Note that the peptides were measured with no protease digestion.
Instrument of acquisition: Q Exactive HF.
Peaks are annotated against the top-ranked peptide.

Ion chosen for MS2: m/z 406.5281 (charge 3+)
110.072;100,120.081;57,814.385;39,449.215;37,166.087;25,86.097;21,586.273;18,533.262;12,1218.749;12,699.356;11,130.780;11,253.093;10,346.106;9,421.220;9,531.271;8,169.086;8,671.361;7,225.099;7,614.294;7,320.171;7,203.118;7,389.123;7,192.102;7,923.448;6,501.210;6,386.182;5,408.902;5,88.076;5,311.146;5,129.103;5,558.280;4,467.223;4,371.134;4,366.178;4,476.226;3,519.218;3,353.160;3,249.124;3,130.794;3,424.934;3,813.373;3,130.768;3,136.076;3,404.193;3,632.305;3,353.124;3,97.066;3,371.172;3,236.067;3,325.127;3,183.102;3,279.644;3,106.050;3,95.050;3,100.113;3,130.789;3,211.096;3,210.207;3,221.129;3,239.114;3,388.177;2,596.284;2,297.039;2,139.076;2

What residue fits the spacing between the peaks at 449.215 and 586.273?
Measured gap 137.058 versus residue mass 137.059: a match to histidine (H).

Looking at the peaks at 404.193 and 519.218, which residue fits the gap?
A gap of 115.025 fits aspartate (D), residue mass 115.027.

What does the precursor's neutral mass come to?
The expression (m/z − 1.00728) × 3 evaluates to 1216.562 Da.

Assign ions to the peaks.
[(166.087, "y1 +F"), (404.193, "y3 +HT"), (519.218, "y4 +D"), (632.305, "y5 +I"), (320.171, "b2 +RY"), (449.215, "b3 +E"), (586.273, "b4 +H"), (699.356, "b5 +I"), (814.385, "b6 +D"), (476.226, "b7^2+ +H"), (249.124, "y2-18"), (386.182, "y3-18"), (501.210, "y4-18"), (614.294, "y5-18"), (467.223, "b7-18^2+"), (421.220, "a3"), (558.280, "a4"), (671.361, "a5"), (225.099, "DH-28 internal"), (239.114, "HT internal"), (253.093, "DH internal"), (366.178, "HID internal"), (86.097, "immonium L/I"), (110.072, "immonium H"), (120.081, "immonium F"), (136.076, "immonium Y")]

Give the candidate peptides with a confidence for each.
  RYEHIDHTF (prob. 99%)

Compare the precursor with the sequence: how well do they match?
Calc. m/z 406.5281, error 0.0 ppm.

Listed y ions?
y1, y3, y4 and y5.